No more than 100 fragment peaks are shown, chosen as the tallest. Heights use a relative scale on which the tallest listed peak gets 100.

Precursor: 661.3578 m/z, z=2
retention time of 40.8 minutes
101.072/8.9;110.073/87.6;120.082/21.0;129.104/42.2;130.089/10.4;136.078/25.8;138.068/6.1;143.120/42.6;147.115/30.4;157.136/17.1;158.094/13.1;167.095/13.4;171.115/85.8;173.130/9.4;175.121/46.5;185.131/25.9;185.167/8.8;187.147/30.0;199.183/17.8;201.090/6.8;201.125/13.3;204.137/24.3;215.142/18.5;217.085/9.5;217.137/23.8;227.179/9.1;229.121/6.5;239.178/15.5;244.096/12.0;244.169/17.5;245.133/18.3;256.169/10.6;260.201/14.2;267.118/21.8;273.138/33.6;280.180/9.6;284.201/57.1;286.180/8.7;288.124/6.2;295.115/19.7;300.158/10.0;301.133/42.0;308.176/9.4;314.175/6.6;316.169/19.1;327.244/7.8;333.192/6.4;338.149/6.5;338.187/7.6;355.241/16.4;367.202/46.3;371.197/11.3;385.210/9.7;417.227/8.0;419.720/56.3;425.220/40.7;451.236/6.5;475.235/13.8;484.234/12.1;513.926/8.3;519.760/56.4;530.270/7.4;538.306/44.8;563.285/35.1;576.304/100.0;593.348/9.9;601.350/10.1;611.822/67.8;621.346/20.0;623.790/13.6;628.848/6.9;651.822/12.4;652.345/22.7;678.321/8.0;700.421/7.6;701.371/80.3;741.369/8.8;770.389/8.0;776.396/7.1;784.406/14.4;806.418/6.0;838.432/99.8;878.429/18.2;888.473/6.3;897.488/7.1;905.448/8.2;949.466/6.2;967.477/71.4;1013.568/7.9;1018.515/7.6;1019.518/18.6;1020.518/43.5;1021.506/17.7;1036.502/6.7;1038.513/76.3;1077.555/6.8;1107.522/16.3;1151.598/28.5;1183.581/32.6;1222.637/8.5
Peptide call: VALAEHYISYR
How sure: 99%
Lower-ranked matches: nothing close
Molecular formula: C61H92N16O17
Error: +13.9 ppm
Explained intensity: 62%
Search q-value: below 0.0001
From protein: Anaerobic ribonucleoside-triphosphate reductase (CKN69_08255, A0A7Z8CYQ0)
Position in protein: 99-109
Organism: Carnobacterium divergens
Residues whose order the peaks leave open: none
Peak identities: 110.073 H immonium, 136.078 Y immonium, 143.120 a2, 157.136 int AL-CO, 158.094 y1-NH3, 171.115 b2, 173.130 int IS-CO, 175.121 y1, 185.131 int AL, 201.090 int AE, 201.125 int IS, 256.169 int ALA, 273.138 int HY-CO, 284.201 b3, 301.133 int HY, 314.175 int LAE, 327.244 a4, 338.149 int AEH, 338.187 y2, 355.241 b4, 385.210 int ALAE, 419.720 y6++, 425.220 y3, 451.236 int LAEH, 475.235 y7-H2O++, 519.760 y8++, 538.306 y4, 576.304 y9++, 593.348 a6, 611.822 y10++, 621.346 b6, 652.345 prec-H2O++, 701.371 y5, 784.406 b7, 838.432 y6, 897.488 b8, 949.466 y7-H2O, 967.477 y7, 1038.513 y8, 1151.598 y9, 1222.637 y10

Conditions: Recorded for this sample: material: bacterial cells; medium: meat simulation medium; time: exponential growth phase. enzyme=trypsin. Spectra were acquired by HCD fragmentation; the instrument was Q Exactive HF-X.